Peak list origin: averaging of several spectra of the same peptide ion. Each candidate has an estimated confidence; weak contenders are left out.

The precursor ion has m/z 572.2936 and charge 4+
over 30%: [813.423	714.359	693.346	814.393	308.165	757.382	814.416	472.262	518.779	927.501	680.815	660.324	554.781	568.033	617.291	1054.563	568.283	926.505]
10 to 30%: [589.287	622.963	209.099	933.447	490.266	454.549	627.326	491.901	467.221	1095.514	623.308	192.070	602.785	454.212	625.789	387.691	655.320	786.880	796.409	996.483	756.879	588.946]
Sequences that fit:
  AHVLTHDTGYHQLVSHW[Oxidation]LR - high, 99%
Modified residues: oxidation on W17
Monoisotopic mass: 2285.1454 Da
Bond coverage: 13 of 18
Fragment matches:
ion	m/z
y6	813.423
y5	714.359
y17+++	693.346
y13++	814.393
b3	308.165
y6 isotope	814.416
y3-H2O	472.262
y8-H2O++	518.779
y7 isotope	927.501
b12++	680.815
y16+++	660.324
prec-NH3++++	568.033
y8	1054.563
prec-NH3++++ isotope	568.283
y7	926.505
y14+++ isotope	589.287
b2	209.099
y15++	933.447
y3	490.266
b12+++ isotope	454.549
y4	627.326
b13+++	491.901
internal LTHD	467.221
b10	1095.514
b12+++	454.212
b7++	387.691
b14++	786.880
y6-NH3	796.409
y12++	756.879
y14+++	588.946

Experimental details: This sample is of Zea mays origin. Acquired with CID fragmentation.